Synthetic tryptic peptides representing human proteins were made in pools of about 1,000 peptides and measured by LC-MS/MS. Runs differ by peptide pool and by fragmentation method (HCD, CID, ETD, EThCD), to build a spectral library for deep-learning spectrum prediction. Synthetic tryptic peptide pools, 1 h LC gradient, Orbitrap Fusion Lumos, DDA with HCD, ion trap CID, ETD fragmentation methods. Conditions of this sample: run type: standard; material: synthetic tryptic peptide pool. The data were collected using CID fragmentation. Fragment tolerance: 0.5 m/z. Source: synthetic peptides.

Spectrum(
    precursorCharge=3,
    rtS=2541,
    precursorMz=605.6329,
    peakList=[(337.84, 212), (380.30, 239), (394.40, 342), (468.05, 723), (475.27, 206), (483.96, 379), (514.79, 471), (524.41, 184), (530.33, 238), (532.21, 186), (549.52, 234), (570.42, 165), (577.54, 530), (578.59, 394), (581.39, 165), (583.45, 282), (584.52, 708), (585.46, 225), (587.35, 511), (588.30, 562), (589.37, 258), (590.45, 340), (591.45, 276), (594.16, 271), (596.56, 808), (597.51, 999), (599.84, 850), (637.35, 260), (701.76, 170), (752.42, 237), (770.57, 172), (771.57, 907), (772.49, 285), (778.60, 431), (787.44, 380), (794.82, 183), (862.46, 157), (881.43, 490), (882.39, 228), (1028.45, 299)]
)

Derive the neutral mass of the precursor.
Applying (m/z − 1.00728) × 3 yields 1813.877 Da.

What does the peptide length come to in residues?
The peptide has 14 residues.

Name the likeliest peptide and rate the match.
C(+57.02)IRFPLM(+15.99)EDTFIEK - very strong, 99%

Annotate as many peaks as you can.
771.57 is y12^2, 599.84 is prec-18^3, 468.05 is b7^2, 881.43 is y7, 514.79 is y8^2, 787.44 is b6, 394.40 is b6^2, 1028.45 is y8, 637.35 is y5, 752.42 is y6, 882.39 is y7 iso1, 337.84 is b5^2, 532.21 is b8^2, 770.57 is b12^2